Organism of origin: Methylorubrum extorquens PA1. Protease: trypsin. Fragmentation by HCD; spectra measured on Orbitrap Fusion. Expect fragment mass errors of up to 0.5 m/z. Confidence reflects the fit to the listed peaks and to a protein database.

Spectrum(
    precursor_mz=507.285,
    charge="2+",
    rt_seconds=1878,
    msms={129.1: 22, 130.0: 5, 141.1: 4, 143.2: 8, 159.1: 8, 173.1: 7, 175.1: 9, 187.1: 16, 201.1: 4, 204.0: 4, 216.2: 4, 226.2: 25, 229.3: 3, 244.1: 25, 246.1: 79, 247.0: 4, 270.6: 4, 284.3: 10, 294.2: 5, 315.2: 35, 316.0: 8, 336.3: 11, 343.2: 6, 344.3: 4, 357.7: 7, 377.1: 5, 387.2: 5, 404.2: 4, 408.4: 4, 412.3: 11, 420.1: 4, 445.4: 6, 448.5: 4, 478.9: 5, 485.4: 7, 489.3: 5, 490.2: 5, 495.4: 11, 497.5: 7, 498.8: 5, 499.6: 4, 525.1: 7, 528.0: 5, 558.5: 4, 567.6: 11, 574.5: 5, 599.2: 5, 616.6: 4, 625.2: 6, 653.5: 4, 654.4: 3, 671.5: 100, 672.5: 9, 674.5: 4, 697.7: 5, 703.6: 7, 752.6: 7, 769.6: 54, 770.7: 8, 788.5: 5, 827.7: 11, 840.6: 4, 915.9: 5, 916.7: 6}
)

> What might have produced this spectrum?
VSGVPGEQLK
Probability correct: 0.99

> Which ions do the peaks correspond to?
671.5: y6 | 315.2: a4 | 226.2: b3-H2O | 244.1: b3 | 129.1: y1-H2O | 187.1: b2 | 336.3: y6++ | 827.7: y8 | 412.3: a5 | 672.5: y6 13C | 159.1: a2 | 752.6: y7-H2O | 497.5: b6 | 343.2: b4 | 574.5: y5 | 653.5: y6-H2O | 216.2: a3

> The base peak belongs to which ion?
The signal at m/z 671.5 corresponds to y6, namely the last 6 residues (PGEQLK), charge 1+.